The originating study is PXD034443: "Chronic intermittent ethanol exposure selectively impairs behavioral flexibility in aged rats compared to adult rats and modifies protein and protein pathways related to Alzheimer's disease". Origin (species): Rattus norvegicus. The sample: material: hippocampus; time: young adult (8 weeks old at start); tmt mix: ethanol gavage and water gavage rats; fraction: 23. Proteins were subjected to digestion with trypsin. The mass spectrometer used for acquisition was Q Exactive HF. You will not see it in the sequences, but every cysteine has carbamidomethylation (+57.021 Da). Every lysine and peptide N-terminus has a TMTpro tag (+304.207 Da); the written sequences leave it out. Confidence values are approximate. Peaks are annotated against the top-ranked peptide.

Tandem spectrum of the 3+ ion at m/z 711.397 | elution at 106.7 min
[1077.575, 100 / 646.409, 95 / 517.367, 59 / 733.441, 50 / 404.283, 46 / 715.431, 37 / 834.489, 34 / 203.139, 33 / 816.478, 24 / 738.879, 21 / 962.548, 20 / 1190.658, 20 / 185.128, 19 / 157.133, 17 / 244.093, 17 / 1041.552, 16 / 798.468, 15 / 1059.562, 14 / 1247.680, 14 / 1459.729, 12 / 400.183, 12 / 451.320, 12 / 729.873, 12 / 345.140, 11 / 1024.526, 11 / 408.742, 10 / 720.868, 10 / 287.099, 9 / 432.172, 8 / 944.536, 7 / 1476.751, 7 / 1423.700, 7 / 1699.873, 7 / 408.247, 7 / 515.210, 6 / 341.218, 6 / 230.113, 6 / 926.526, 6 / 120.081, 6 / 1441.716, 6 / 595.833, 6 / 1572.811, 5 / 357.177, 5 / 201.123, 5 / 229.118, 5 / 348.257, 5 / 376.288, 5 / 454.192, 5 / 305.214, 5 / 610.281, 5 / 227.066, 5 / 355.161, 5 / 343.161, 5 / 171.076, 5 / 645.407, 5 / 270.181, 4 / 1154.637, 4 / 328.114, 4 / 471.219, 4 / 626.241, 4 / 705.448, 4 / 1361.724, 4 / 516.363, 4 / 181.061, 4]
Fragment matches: 203.14 = y2 +AL, 404.28 = b1 +V, 517.37 = b2 +I, 646.41 = b3 +E, 733.44 = b4 +S, 834.49 = b5 +T, 962.55 = b6 +Q, 1077.58 = b7 +D, 1190.66 = b8 +L, 1247.68 = b9 +G, 1361.72 = b10 +N, 1476.75 = b11 +D, 185.13 = y2-H2O, 715.43 = b4-H2O, 816.48 = b5-H2O, 944.54 = b6-H2O, 1059.56 = b7-H2O, 1459.73 = b11-NH3, 1572.81 = b12-NH3, 1699.87 = b14-H2O, 376.29 = a1, 705.45 = a4, 201.12 = internal-DL-CO, 229.12 = internal-DL, 230.11 = internal-TQ, 244.09 = internal-QD, 270.18 = internal-GVL, 287.10 = internal-GND, 341.22 = internal-LAGV, 343.16 = internal-NDL, 345.14 = internal-TQD, 357.18 = internal-QDL, 400.18 = internal-DLGN, 432.17 = internal-STQD, 305.21 = cleaved tag
Proposed sequence: VIESTQDLGNDLAGVLAL, probability 99%
PTMs: only the fixed ones; Elemental formula: C87[13C]7H159N21[15N]2O32; Monoisotopic mass: 2131.1697 Da; Share of listed intensity explained: 76%; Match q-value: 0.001; Protein: Spectrin beta chain, non-erythrocytic 2 (Sptbn2, Q9QWN8); Species: Rattus norvegicus; Observed mass: 2131.169 Da; Specificity: one end was not made by the enzyme; Residues whose order the peaks leave open: L12-L16, A17-L18